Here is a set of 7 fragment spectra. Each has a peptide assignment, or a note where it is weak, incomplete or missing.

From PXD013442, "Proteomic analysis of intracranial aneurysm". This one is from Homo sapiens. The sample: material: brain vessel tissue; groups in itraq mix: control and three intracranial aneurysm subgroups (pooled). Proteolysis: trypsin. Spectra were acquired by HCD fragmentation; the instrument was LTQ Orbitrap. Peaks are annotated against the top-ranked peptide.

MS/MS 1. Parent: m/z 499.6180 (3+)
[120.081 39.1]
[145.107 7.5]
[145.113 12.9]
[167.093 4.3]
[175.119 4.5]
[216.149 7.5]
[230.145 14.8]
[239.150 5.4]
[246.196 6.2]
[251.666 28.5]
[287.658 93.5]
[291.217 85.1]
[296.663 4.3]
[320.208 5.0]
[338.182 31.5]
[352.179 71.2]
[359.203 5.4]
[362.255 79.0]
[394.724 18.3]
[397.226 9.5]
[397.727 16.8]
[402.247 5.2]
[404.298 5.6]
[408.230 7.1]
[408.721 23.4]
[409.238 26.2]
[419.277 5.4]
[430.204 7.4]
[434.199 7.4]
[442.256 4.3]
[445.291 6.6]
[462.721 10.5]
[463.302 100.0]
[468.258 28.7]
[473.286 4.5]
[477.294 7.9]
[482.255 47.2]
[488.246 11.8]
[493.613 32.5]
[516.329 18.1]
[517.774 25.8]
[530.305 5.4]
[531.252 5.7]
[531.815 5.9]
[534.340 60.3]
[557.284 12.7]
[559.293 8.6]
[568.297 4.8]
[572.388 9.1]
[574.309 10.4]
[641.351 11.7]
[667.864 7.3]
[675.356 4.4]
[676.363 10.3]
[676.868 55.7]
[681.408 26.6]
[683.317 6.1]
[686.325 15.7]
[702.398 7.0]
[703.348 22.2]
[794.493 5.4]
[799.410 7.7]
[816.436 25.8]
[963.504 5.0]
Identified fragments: y1 +K[+144.1021] (291.217), y2 +A (362.255), y3 +T (463.302), y4 +A (534.340), y5 +F (681.408), y6 +I (794.493), y10++ (641.351), b1 +[+144.1021]-A (216.149), b3++ +SR (230.145), b4 +D (574.309), b4++ (287.658), b5 +E (703.348), b5++ (352.179), b6 +I (816.436), b6++ (408.721), b7 +F (963.504), b7++ (482.255), b8++ +A (517.774), b9++ +T (568.297), y3-H2O (445.291), y4-H2O (516.329), b3-NH3 (442.256), b4-NH3 (557.284), b5-NH3 (686.325), b6-NH3 (799.410), b9-H2O++ (559.293), a5 (675.356), prec-H2O+++ (493.613), imm. F (120.081)
Potential peptides: {"[+144.1021]-ASRDEIFATAK[+144.1021]": "good"}

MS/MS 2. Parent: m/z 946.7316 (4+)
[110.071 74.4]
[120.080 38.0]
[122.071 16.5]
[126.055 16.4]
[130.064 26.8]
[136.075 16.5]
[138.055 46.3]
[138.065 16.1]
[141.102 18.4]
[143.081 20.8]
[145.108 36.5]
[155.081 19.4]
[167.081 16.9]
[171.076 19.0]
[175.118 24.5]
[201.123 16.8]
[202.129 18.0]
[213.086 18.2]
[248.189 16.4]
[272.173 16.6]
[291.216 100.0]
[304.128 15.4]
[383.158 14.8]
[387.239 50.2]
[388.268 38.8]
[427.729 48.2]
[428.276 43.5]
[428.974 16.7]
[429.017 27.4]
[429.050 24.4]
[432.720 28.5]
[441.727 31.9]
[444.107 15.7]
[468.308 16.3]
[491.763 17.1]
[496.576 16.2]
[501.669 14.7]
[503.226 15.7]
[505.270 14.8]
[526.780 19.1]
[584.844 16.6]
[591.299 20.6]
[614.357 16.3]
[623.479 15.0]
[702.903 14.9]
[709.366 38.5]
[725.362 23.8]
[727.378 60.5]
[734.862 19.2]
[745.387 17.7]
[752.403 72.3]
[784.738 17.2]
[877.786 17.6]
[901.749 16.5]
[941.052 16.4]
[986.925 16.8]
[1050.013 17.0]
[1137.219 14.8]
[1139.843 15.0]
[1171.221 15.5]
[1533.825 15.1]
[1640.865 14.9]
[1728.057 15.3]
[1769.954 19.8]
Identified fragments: y1 +K[+144.1021] (291.216), y2 +H (428.276), y3 +W (614.357), y12++ (752.403), b2 +[+144.1021]-IE (387.239), b6 (745.387), b7++ +H (441.727), b9++ +VA (526.780), b10++ +E (591.299), b6-H2O (727.378), b7-H2O++ (432.720), b13-H2O++ (725.362), imm. H (110.071), tag ion (145.108)
Potential peptides: {"[+144.1021]-IEPSSSHVAEGQTLDLNC[+57.0215]VVPGQAHAQVTWHK[+144.1021]": "good"}

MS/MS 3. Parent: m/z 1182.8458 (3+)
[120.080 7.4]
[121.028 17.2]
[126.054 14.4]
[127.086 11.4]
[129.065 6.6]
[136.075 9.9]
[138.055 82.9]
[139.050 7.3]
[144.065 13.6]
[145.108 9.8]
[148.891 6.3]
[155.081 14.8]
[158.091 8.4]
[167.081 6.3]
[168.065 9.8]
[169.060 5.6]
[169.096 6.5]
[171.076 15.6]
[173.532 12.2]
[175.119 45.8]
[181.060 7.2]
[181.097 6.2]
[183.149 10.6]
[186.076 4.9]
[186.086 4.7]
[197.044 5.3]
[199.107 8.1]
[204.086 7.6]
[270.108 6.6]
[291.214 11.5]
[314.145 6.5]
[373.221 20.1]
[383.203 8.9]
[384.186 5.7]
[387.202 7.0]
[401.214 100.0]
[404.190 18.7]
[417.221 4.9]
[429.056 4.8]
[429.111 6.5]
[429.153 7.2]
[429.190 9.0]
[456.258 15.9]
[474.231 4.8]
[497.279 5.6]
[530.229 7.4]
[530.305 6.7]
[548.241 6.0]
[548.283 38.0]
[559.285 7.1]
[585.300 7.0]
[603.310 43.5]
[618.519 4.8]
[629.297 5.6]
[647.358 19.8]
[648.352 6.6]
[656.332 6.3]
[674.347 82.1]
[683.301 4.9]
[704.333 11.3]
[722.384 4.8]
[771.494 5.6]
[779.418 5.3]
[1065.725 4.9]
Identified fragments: y1 +R (175.119), y3 +PE (401.214), y4 +F (548.283), b2 +[+144.1021]-LD (373.221), b4 +TE (603.310), b5 +A (674.347), y1-NH3 (158.091), y3-H2O (383.203), y3-NH3 (384.186), b3-H2O (456.258), b4-H2O (585.300), b5-H2O (656.332), GP-CO internal (127.086), GA internal (129.065), GP internal (155.081), AP internal (169.096), QG internal (186.086), PGD internal (270.108), QGQ internal (314.145), imm. F (120.080), imm. Y (136.075), tag ion (145.108)
Potential peptides: {"[+144.1021]-LDTEAPYC[+57.0215]GPSSYNQGQESGAGC[+57.0215]GPGDVFPER": "tentative"}

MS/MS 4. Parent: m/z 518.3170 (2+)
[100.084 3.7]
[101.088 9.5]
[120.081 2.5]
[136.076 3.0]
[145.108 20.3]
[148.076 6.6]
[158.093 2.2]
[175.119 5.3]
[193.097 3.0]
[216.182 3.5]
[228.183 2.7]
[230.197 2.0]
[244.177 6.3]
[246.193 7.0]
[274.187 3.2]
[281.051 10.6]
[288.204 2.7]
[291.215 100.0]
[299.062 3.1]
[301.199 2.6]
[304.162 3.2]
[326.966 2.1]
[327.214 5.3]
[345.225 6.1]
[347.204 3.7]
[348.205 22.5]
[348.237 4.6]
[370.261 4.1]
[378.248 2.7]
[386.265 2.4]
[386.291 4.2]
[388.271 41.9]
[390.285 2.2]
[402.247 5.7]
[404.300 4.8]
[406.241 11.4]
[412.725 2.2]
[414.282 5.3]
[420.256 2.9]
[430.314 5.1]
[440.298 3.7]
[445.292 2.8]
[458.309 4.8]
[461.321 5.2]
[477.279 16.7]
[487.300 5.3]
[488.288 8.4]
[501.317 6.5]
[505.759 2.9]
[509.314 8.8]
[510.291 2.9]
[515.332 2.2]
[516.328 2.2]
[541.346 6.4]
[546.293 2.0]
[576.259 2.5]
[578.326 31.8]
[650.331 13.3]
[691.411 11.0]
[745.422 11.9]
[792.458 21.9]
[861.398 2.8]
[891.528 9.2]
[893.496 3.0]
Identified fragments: y1 +K[+144.1021] (291.215), y2 +D (406.241), y3 +A (477.279), y4 +T (578.326), y5 +I (691.411), y6 +T (792.458), b1 +[+144.1021]-V (244.177), b2 +T (345.225), b3 +I (458.309), b6 +TAD (745.422), y1-NH3 (274.187), b2-H2O (327.214), b3-H2O (440.298), b4-H2O (541.346), a1 (216.182), a3 (430.314), prec-H2O++ (509.314), tag ion (145.108)
Potential peptides: {"[+144.1021]-VTITADK[+144.1021]": "tentative", "[+144.1021]-VTLTADK[+144.1021]": "tentative"}

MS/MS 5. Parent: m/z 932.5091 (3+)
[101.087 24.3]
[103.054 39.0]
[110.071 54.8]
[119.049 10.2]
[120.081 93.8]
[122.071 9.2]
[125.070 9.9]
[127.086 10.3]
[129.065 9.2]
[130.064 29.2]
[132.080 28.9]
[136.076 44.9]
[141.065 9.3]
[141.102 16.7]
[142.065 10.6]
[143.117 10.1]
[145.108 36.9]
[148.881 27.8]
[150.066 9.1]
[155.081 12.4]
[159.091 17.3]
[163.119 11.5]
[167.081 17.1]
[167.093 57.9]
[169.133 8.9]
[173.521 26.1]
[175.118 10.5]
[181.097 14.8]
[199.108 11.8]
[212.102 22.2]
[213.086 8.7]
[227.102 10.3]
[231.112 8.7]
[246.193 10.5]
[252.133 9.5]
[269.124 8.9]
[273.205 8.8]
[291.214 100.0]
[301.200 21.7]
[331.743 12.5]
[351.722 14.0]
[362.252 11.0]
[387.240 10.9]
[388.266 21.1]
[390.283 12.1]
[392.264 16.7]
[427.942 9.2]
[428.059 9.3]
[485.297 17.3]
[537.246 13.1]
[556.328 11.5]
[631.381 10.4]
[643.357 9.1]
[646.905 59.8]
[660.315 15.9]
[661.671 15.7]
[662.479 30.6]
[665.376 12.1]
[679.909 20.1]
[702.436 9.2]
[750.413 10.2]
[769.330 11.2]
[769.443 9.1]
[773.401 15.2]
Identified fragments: y1 +K[+144.1021] (291.214), y2 +V (390.283), y3 +K[+144.1021] (662.479), y3++ (331.743), y7++ (646.905), b5 (660.315), b6 +L (773.401), y1-H2O (273.205), imm. W (159.091), tag ion (145.108)
Potential peptides: {"[+144.1021]-MGPTELLIEMEDWK[+144.1021]GDK[+144.1021]VK[+144.1021]": "good"}

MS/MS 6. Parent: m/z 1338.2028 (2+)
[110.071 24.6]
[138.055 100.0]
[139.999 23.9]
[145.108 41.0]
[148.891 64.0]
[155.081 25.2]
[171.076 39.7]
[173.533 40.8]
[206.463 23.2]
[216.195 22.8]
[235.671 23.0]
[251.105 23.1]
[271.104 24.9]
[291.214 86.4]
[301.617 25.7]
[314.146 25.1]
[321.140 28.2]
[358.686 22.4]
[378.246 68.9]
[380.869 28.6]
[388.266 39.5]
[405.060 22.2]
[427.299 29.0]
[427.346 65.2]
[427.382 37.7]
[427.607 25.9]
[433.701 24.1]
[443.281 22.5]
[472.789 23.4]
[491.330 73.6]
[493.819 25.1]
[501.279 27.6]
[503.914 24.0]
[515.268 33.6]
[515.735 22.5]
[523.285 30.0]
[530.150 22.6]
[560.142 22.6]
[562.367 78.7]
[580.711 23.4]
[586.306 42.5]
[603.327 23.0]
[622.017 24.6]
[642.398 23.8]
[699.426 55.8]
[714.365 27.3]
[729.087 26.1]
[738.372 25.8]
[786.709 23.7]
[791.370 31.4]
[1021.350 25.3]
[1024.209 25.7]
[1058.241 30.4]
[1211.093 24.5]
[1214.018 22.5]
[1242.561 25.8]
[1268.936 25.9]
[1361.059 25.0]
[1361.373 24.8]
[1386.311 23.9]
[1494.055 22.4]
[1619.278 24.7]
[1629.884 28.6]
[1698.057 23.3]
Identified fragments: y1 +K[+144.1021] (291.214), y2 +S (378.246), y3 +L (491.330), y4 +A (562.367), y5 +H (699.426), b3 +[+144.1021]-QQN (515.268), b4 +A (586.306), b5 +Q (714.365), QNA internal (314.146), imm. H (110.071), tag ion (145.108)
Potential peptides: {"[+144.1021]-QQNAQGGFSSTQDTVVALHALSK[+144.1021]": "good"}

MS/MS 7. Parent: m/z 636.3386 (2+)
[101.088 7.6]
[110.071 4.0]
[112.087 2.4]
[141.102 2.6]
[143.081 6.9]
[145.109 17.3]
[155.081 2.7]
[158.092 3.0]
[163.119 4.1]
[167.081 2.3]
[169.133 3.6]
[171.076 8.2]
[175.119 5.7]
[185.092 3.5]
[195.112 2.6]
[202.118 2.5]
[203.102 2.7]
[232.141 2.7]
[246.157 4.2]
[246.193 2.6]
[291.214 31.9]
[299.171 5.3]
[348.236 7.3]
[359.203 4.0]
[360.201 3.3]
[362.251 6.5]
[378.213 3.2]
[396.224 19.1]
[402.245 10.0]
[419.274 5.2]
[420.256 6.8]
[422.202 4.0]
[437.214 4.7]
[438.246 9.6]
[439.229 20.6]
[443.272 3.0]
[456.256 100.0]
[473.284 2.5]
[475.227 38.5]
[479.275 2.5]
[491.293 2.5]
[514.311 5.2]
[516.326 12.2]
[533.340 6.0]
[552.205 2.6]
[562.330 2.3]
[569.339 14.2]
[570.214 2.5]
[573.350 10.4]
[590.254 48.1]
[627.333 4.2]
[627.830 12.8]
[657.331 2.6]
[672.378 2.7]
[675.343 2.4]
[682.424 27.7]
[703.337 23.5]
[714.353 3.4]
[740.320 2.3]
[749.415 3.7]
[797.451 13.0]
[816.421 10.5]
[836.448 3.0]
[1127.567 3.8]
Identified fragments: y1 +R (175.119), y3 +PS (359.203), y4 +P (456.256), y5 +I (569.339), y6 +I (682.424), y7 +D (797.451), b1 +[+144.1021]-S (232.141), b2 +Q (360.201), b3 +D (475.227), b4 +D (590.254), b5 +I (703.337), b6 +I (816.421), y1-NH3 (158.092), y4-H2O (438.246), y4-NH3 (439.229), a5 (675.343), prec-H2O++ (627.333), prec-NH3++ (627.830), PS-H2O internal (167.081), PS internal (185.092), PP internal (195.112), imm. R-NH3 (112.087), tag ion (145.109)
Potential peptides: {"[+144.1021]-SQDDIIPPSR": "firm"}